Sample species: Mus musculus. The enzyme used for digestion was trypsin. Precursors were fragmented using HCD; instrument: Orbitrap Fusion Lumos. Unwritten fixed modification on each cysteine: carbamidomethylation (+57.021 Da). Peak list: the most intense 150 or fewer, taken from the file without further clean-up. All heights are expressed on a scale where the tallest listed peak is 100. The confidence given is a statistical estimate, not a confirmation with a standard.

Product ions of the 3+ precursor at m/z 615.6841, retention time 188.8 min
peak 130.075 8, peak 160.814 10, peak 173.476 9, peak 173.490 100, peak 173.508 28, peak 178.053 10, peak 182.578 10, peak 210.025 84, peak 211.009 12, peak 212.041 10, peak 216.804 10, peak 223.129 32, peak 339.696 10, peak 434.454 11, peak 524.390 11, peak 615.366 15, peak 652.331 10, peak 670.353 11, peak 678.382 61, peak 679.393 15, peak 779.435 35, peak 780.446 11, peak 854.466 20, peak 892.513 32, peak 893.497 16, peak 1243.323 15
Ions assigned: 339.696 (y6++); 652.331 (b6-H2O); 670.353 (b6); 678.382 (y6); 779.435 (y7); 854.466 (b8); 892.513 (y8)
Sequences that fit:
* EAVQELLAVLTPFTSVK - 0.90
Molecular formula: C85H141N19O26
Monoisotopic mass: 1844.0295 Da
Mass error: +0.5 ppm
Explained intensity: 30%
Cleavages seen: 5 of 16
From protein: Serine/threonine-protein kinase 11-interacting protein (Stk11ip, Q3TAA7)
Taxon: Mus musculus
Stretches of unproven order: E1-L6, L7-A8, P12-K17